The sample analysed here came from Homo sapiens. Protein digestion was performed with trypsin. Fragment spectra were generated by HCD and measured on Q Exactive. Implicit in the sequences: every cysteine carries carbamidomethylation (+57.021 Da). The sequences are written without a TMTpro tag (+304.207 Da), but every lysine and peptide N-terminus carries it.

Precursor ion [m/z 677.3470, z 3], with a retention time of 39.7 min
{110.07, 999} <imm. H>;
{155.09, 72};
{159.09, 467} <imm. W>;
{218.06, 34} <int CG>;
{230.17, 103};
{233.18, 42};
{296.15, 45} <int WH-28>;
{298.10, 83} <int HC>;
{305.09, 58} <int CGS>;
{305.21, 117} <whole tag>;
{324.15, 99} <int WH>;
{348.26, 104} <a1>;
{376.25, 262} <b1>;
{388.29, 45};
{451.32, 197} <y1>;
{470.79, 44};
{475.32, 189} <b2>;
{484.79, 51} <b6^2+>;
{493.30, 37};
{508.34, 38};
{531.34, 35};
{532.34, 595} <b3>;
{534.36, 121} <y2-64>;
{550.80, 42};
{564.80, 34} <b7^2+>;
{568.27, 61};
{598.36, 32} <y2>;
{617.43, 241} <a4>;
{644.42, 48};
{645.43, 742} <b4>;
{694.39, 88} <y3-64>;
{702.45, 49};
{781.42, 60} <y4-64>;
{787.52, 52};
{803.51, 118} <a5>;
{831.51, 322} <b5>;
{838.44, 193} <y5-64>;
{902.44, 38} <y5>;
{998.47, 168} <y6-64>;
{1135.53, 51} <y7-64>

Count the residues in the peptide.
The peptide is 12 residues long.

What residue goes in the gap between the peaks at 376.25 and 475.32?
Gap of 99.07 observed, consistent with residue mass 99.07 for valine (V).

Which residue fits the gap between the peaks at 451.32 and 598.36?
The spacing of 147.04 matches methionine (M) with oxidation, whose residue mass is 147.04.

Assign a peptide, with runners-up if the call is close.
AVGIWHCGSCM(ox)K
Certainty: almost certain

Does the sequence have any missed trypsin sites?
Zero missed sites.

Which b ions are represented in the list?
b1, b2, b3, b4, b5, b6 and b7.

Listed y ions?
y1, y2 and y5.